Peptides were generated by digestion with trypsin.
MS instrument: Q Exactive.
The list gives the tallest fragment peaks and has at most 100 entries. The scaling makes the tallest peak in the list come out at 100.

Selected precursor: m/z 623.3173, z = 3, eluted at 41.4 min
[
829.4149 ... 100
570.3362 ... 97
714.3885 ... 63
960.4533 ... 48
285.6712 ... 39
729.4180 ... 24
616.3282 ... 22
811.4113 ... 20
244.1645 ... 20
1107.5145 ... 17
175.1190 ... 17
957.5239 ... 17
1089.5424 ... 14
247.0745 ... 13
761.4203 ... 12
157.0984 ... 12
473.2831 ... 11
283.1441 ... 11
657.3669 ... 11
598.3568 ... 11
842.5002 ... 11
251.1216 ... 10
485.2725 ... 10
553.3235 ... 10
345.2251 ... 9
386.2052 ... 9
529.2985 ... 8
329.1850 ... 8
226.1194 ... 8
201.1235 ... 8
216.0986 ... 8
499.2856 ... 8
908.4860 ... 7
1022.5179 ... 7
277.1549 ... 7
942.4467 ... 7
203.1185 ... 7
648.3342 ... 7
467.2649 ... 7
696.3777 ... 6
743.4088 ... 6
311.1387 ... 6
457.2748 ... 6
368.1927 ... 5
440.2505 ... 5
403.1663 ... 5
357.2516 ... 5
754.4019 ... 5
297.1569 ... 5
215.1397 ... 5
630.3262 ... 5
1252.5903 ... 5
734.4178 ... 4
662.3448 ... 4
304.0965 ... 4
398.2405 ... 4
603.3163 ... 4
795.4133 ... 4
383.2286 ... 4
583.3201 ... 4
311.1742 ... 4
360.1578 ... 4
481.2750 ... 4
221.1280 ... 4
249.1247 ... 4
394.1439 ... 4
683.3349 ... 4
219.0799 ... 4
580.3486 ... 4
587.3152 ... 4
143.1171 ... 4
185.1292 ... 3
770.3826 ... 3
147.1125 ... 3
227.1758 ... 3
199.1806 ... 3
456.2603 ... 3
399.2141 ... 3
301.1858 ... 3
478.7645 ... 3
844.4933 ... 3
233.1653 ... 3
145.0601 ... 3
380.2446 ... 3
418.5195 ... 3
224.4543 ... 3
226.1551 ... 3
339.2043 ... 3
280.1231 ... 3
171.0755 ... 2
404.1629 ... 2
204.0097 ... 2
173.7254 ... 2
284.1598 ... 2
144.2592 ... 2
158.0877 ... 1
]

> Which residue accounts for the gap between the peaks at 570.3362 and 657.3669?
The gap comes to 87.0307. The residue that fits is serine (S), residue mass 87.0320.

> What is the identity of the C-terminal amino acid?
Arginine, i.e. R.

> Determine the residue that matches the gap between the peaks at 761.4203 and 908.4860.
Here the gap is 147.0657, a match for phenylalanine (F) with its residue mass of 147.0684.

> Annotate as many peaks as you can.
175.12 -> y1 +R | 345.23 -> y3 +AV | 473.28 -> y4 +Q | 570.34 -> y5 +P | 285.67 -> y5²⁺ | 657.37 -> y6 +S | 329.19 -> y6²⁺ | 714.39 -> y7 +G | 829.41 -> y8 +D | 960.45 -> y9 +M | 1107.51 -> y10 +F | 157.10 -> b2 +VG | 485.27 -> b6 | 598.36 -> b7 +L | 761.42 -> b8 +Y | 908.49 -> b9 +F | 456.26 -> y4-NH3 | 277.15 -> y5-NH3²⁺ | 696.38 -> y7-H2O | 811.41 -> y8-H2O | 942.45 -> y9-H2O | 683.33 -> y12-H2O²⁺ | 339.20 -> b4-H2O | 467.26 -> b6-H2O | 580.35 -> b7-H2O | 743.41 -> b8-H2O | 457.27 -> a6 | 145.06 -> int. SG | 185.13 -> int. AL | 201.12 -> int. LS | 216.10 -> int. SGA | 219.08 -> int. MD-CO | 226.12 -> int. PQ | 247.07 -> int. MD | 283.14 -> int. YF-CO | 297.16 -> int. PQA | 304.10 -> int. MDG | 311.14 -> int. YF | 394.14 -> int. FMD

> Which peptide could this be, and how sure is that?
VGLSGALYFMDGSPQAVR
Chance of being right: 99%

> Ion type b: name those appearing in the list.
b2, b6, b7, b8 and b9.

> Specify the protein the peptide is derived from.
Protein TPLATE (TPLATE, F4J8D3), residues 815 to 832 (not unique: other genes encoding it, 1).

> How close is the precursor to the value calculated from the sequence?
Theoretical m/z = 623.3172, thus error = +0.1 ppm.

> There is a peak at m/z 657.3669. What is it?
The peak at m/z 657.3669 comes from y6, that is, the last 6 residues (SPQAVR), charge 1+.